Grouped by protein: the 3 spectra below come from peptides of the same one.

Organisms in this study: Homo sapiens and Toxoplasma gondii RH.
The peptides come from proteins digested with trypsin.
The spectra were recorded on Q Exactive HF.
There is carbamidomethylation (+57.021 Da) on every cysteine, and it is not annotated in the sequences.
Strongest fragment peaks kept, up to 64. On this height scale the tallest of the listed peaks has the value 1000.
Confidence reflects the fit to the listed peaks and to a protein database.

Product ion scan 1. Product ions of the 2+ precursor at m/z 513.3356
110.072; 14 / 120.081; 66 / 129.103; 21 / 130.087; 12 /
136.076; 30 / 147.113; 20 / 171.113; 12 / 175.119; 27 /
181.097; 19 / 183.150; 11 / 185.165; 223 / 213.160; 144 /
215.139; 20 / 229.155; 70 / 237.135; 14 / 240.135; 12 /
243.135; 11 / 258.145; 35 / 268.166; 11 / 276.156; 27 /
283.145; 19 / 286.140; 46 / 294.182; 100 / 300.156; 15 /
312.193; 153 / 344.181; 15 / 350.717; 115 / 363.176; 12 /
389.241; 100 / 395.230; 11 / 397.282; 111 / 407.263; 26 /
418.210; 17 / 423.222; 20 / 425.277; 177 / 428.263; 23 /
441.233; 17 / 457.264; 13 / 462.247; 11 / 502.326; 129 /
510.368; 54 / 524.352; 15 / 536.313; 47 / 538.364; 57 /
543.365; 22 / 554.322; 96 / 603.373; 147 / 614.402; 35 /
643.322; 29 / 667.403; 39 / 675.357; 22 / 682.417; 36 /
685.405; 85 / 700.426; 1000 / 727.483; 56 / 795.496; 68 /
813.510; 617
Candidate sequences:
1) LVLPTLIEK [0.99]
Annotation: 700.426 is y6; 813.510 is y7; 185.165 is a2; 425.277 is int(LPTL); 312.193 is int(LPT); 603.373 is y5; 213.160 is b2; 502.326 is y4; 350.717 is y6++; 389.241 is y3; 294.182 is int(LPT-H2O); 554.322 is int(PTLIE); 795.496 is y7-H2O; 682.417 is y6-H2O; 258.145 is y2-H2O; 276.156 is y2; 407.263 is y7++; 129.103 is y1-H2O; 147.113 is y1; 215.139 is int(TL); 457.264 is int(TLIE); 130.087 is y1-NH3; 243.135 is int(IE)

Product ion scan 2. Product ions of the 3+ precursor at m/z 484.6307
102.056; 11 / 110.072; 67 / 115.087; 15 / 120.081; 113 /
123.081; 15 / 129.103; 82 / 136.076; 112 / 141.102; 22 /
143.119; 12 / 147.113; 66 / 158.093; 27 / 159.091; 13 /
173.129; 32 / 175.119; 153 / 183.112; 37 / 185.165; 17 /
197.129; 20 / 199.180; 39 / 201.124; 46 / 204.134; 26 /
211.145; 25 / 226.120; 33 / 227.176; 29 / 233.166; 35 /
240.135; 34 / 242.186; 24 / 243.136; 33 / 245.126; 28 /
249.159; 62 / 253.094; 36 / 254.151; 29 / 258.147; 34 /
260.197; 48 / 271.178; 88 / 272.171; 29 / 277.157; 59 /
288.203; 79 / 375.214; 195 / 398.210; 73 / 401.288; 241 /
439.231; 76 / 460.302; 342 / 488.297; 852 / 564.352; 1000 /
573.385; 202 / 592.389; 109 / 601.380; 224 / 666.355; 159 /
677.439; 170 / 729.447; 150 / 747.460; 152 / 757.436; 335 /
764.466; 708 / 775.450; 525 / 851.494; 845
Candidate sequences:
1) RAFILSSLYIIR [0.99]
Annotation: 564.352 is y4; 488.297 is b4; 851.494 is y7; 764.466 is y6; 775.450 is b7; 460.302 is a4; 757.436 is b7-H2O; 401.288 is y3; 601.380 is b5; 573.385 is a5; 375.214 is b3; 677.439 is y5; 175.119 is y1; 120.081 is immonium F; 136.076 is immonium Y; 271.178 is y2-NH3; 288.203 is y2; 249.159 is int(LY-CO); 277.157 is int(LY); 201.124 is int(LS); 199.180 is int(IL-CO); 183.112 is int(LS-H2O); 173.129 is int(LS-CO); 227.176 is int(IL); 158.093 is y1-NH3

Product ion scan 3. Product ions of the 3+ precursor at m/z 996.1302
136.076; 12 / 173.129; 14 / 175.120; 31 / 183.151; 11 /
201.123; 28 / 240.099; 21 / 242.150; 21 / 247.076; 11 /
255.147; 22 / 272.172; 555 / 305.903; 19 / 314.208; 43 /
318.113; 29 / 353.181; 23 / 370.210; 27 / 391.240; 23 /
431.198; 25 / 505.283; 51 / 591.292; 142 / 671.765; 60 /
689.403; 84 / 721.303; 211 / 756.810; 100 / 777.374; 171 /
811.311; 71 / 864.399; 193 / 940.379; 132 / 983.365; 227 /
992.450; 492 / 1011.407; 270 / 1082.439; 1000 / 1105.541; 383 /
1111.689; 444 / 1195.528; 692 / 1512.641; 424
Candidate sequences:
1) VSGEEGHDEAAIMDALQQLQSWGFDPR [0.99]
Annotation: 1082.439 is b11; 1195.528 is b12; 272.172 is y2; 992.450 is y8; 1512.641 is b15; 1105.541 is y9; 1011.407 is b10; 721.303 is b14++; 864.399 is y7; 777.374 is y6; 591.292 is y5; 940.379 is b9; 756.810 is b15++; 811.311 is b8; 175.120 is y1; 318.113 is int(MDA); 370.210 is int(LQQ); 431.198 is int(AIMD); 255.147 is y2-NH3; 242.150 is int(LQ); 247.076 is int(MD)

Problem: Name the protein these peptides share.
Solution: Putative GCN1 (BN1205_024090, A0A0F7UX84, Toxoplasma gondii).